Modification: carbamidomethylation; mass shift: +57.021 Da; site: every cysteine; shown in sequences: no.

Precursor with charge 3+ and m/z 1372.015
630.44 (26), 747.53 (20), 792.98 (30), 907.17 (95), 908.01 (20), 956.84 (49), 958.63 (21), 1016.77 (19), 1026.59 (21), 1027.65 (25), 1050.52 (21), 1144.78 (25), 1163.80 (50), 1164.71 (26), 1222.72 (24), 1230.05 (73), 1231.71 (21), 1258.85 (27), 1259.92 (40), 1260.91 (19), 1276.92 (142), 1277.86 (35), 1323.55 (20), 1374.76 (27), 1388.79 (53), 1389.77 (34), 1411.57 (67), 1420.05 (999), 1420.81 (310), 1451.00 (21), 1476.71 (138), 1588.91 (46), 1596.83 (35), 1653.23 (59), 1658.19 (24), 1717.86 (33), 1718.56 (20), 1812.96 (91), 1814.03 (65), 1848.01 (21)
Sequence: SDAFFLLQQLLPPSVADTCVVPMPVPFWSEQSSHQR - 0.90
Formula: C187H281N47O54S2
Calculated monoisotopic mass: 4113.0128 Da
Cleavages seen: 11 of 35
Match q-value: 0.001
Organism: Trypanosoma brucei
Stretches of unproven order: S1-Q8, P12-V15, A16-V20, P22-M23, P24-V25, P26-F27, S29-R36
Fragment annotation:
630.44 26 ?
747.53 20 ?
792.98 30 y13(2+)
907.17 95 y15(2+)
908.01 20 ?
956.84 49 y16(2+)
958.63 21 y8
1016.77 19 ?
1026.59 21 ?
1027.65 25 ?
1050.52 21 b9
1144.78 25 y9
1163.80 50 b10
1164.71 26 b10 iso1
1222.72 24 ?
1230.05 73 y21(2+)
1231.71 21 ?
1258.85 27 b11-H2O
1259.92 40 b11-NH3
1260.91 19 b11-NH3 iso1
1276.92 142 b11
1277.86 35 b11 iso1
1323.55 20 ?
1374.76 27 ?
1388.79 53 y11
1389.77 34 y11 iso1
1411.57 67 ?
1420.05 999 y25(2+)
1420.81 310 ?
1451.00 21 ?
1476.71 138 y26(2+)
1588.91 46 ?
1596.83 35 y28(2+)
1653.23 59 ?
1658.19 24 ?
1717.86 33 ?
1718.56 20 ?
1812.96 91 y15
1814.03 65 y15 iso1
1848.01 21 ?

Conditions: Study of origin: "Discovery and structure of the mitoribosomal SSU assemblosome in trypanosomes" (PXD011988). Derived from Trypanosoma brucei brucei TREU927. The proteins underwent trypsin digestion. Acquisition was done on LTQ Orbitrap Elite. Expect fragment mass errors of up to 0.5 m/z.